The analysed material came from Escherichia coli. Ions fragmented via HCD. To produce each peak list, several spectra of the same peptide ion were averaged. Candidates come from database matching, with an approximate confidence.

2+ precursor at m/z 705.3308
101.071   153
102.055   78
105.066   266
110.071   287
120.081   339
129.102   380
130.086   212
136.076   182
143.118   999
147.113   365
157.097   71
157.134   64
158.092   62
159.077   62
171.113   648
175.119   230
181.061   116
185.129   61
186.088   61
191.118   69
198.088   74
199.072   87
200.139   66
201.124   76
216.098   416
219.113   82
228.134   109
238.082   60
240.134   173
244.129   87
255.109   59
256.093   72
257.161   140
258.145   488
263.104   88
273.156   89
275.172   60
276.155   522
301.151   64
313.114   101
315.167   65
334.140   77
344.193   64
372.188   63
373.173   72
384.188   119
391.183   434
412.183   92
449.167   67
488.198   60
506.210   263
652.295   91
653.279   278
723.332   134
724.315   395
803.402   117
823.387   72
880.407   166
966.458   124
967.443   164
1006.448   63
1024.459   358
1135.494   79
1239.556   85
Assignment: GLSQGSGVAFDN[+0.9840]EK
Estimated probability: 99%
Modifications: deamidation on N12
Theoretical neutral mass: 1408.6470 Da
Explained intensity: 75%
Bond coverage: 12 of 13
Protein match: Maltoporin (lamB, P02943)
Protein's organism: Escherichia coli
Peak annotations: immonium Q (101.071) | immonium E (102.055) | immonium F (120.081) | y1-H2O (129.102) | y1-NH3 (130.086) | a2 (143.118) | y1 (147.113) | internal GV (157.097) | internal QG-CO (158.092) | b2 (171.113) | internal QG (186.088) | internal AF-CO (191.118) | internal SQ-H2O (198.088) | internal LS (201.124) | internal SQ (216.098) | internal AF (219.113) | internal GVA (228.134) | b3-H2O (240.134) | internal SGV (244.129) | b3 (258.145) | internal FD (263.104) | y2 (276.155) | internal GSGV (301.151) | internal SGVA (315.167) | internal AFD (334.140) | y3-H2O (373.173) | y3 (391.183) | internal AFDN[+0.9840] (449.167) | y4-H2O (488.198) | y4 (506.210) | y5 (653.279) | y6 (724.315) | y7 (823.387) | y8 (880.407) | y9 (967.443) | y10-H2O (1006.448) | y10 (1024.459) | y11-NH3 (1135.494) | y12 (1239.556)